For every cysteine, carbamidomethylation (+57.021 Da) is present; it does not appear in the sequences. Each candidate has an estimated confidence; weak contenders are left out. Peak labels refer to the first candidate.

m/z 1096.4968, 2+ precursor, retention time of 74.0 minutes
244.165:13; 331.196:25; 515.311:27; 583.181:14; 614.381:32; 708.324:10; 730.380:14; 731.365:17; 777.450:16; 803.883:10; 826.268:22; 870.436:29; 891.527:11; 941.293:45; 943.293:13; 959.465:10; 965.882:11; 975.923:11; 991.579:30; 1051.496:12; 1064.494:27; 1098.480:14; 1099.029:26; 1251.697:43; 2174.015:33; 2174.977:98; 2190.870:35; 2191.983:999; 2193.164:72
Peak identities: y2 +PK (244.17), y3 +S (331.20), y5 +AL (515.31), y6 +V (614.38), y7 +Y (777.45), y9 +TL (991.58), y11 +PY (1251.70), b5 (583.18), b7 +EN (826.27), b8 +D (941.29), p-CH4SO 2+ (1064.49), p (2191.98)
Shortlist:
1) SSTCM[Oxidation]ENDPYTLYVALSPK (confidence 99%)
Modifications: oxidation on M5
Monoisotopic mass: 2190.9813 Da
Precursor error: -1.0 ppm
Bonds covered: 9 of 18
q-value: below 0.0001
Order not shown by the fragments: S1-M5, E6-N7, P9-Y10, T11-L12, A15-L16, P18-K19

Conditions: The sample was digested using trypsin. Acquisition was done on timsTOF Pro.